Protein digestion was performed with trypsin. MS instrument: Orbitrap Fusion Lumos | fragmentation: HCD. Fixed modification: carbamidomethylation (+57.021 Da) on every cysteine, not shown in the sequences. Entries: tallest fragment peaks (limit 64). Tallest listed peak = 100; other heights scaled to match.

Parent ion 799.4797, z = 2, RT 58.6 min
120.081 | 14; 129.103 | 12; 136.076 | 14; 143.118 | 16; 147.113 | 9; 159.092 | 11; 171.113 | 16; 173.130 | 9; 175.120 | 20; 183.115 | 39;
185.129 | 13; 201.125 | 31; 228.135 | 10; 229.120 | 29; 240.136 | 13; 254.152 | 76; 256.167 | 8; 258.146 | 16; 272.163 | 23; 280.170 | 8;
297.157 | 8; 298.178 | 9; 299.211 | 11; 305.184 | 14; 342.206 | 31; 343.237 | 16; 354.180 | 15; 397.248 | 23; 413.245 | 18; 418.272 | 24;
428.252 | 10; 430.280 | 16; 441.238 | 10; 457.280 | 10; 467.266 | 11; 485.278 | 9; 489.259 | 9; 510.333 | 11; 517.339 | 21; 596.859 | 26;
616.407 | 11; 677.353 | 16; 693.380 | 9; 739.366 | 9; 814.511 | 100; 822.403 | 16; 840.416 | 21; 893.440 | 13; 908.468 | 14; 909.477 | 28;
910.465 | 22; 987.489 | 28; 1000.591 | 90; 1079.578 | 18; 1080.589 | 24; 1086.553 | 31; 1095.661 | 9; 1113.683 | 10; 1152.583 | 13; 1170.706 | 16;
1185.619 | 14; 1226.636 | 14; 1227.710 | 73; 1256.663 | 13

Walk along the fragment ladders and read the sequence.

In neutral form, the 2+ precursor at m/z 799.4797 has a mass of 1596.945 Da.

y-ion ladder, read starting at the C-terminus, from H2O plus a proton (19.018):
y1 147.113: +128.095 = K
y3 305.184: +158.071 = a gap (could be A + S, or G + T, in either order)
y4 418.272: +113.088 = L/I
y5 517.339: +99.067 = V
y6 616.407: +99.068 = V
y8 814.511: +198.104 = a gap (could be P + T, in either order)
y9 1000.591: +186.080 = W
y10 1113.683: +113.092 = L/I
y11 1170.706: +57.023 = G
y12 1227.710: +57.004 = G
From the final y ion to the full peptide (MH+): 370.24 = a stretch of undetermined residues

The b ions, taken from the N-terminus, build up from a proton (1.007):
b2 201.125: +200.118 = a gap (could be L/I + S, or T + V, in either order)
b3 272.163: +71.038 = A
b 428.252: +156.089 = a gap (could be R, or G + V, in either order)
b 485.278: +57.026 = G

b 272.163 plus y 1227.710 differs from the neutral mass plus two protons by 99.09 = V

These singly charged ions give only part of the sequence: <200.118>AVGGLW<198.104>VVL<158.071>K. Leu and Ile weigh the same, so both are written L.

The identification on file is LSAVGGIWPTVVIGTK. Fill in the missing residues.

- LS: calculated 200.116, observed 200.118
- PT: calculated 198.100, observed 198.104
- GT: calculated 158.069, observed 158.071
The peptide's calculated mass is 1596.924 Da.

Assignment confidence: 99%
Ion assignments:
ion	m/z
y1	147.113
y3	305.184
y4	418.272
y5	517.339
y6	616.407
y8	814.511
y9	1000.591
y10	1113.683
y11	1170.706
y12	1227.710
b2	201.125
b3	272.163
b5	428.252
b6	485.278
y1-H2O	129.103
y10-H2O	1095.661
b2-H2O	183.115
b3-H2O	254.152
b6-H2O	467.266
a2	173.130
a6	457.280
internal AV-CO	143.118
internal AV	171.113
internal AVG	228.135
internal SAV-H2O	240.136
internal SAV	258.146
internal PTV-H2O	280.170
internal PTV	298.178
internal PTVV	397.248
internal PTVVI	510.333
Imm-W	159.092